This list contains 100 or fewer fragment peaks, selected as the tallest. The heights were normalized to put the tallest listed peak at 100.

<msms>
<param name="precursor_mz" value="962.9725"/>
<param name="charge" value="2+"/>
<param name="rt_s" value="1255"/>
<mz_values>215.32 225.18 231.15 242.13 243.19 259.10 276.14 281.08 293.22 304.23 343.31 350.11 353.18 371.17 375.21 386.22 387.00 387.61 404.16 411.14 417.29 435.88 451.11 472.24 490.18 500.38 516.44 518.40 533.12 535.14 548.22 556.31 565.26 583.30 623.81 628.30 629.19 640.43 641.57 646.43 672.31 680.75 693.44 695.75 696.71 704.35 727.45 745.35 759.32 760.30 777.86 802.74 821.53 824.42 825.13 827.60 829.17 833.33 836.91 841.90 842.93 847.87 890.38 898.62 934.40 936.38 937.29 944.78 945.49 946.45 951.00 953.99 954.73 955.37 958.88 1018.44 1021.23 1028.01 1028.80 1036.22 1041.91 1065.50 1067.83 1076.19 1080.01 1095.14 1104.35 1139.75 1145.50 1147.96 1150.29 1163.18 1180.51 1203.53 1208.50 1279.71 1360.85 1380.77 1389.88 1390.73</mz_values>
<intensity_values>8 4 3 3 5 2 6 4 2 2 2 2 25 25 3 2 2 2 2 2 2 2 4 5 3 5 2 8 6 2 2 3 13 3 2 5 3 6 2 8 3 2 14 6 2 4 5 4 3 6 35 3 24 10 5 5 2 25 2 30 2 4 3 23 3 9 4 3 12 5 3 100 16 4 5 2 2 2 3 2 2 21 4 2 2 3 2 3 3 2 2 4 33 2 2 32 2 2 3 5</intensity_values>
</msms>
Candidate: ELQFQVDEDKKNFER
Confidence in the match: almost certain, 99%
Also possible: none in contention
Mods: none | Elemental formula: C84H129N23O29 | Monoisotopic mass: 1923.9327 Da | Precursor error: -1.1 ppm | Cleavages seen: 12 of 14 | Residues whose order the peaks leave open: N12-F13, E14-R15
Assignments: [(953.99, "precursor-H2O(2+)"), (777.86, "y12(2+)"), (1180.51, "y9"), (1279.71, "y10"), (841.90, "y13(2+)"), (833.33, "y13-H2O(2+) or y13-NH3(2+)"), (353.18, "b3-H2O"), (371.17, "b3"), (821.53, "y6"), (898.62, "y14(2+)"), (1065.50, "y8"), (693.44, "y5"), (565.26, "y4"), (936.38, "y7"), (518.40, "b4"), (646.43, "b5"), (243.19, "b2"), (1390.73, "y11-NH3"), (500.38, "b4-H2O"), (727.45, "b6-H2O"), (628.30, "b5-H2O"), (225.18, "b2-H2O"), (937.29, "y7+i"), (745.35, "b6"), (304.23, "y2"), (343.31, "a3"), (1360.85, "b11")]

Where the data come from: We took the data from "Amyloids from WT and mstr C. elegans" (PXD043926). The specimen is from Caenorhabditis elegans. Recorded for this sample: strain: N2; genotype: wild type; material: whole worms; time: young adult; extract: amyloid enrichment (water-recovered, NaCl-precipitated insoluble fraction). Enzymatic digestion was performed using trypsin. Spectra from Orbitrap Fusion Lumos, fragmentation method HCD. Expect fragment mass errors of up to 0.5 m/z.